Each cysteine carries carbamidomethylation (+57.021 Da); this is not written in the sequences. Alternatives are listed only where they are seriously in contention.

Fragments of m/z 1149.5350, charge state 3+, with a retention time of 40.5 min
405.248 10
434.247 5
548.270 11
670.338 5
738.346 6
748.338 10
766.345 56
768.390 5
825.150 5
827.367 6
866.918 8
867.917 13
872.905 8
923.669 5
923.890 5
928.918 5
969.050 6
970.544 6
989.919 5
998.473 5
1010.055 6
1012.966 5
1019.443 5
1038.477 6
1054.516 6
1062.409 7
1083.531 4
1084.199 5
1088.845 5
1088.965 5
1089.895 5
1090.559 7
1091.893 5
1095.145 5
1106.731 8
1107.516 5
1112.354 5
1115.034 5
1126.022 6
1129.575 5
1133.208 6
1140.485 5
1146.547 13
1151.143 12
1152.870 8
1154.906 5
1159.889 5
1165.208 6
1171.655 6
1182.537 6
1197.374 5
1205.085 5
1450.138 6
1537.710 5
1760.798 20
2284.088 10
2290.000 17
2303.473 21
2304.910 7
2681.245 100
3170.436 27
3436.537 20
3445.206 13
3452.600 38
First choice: LYGVDSMPETAENVATDYGVNREDQDAFALR
P(correct): 60%
Next best: another sequence or form, probability 40%
Annotated peaks: 548.27 -> b5, 738.35 -> a7, 748.34 -> b7-H2O, 766.35 -> b7, 1038.48 -> y28³⁺, 2681.25 -> y24, 3170.44 -> y29

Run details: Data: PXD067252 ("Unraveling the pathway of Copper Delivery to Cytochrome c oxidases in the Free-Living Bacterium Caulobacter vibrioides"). This sample is of Caulobacter vibrioides NA1000 origin. Sample details: strain: NA1000; material: whole cells. Protease used: trypsin. Run on timsTOF Pro.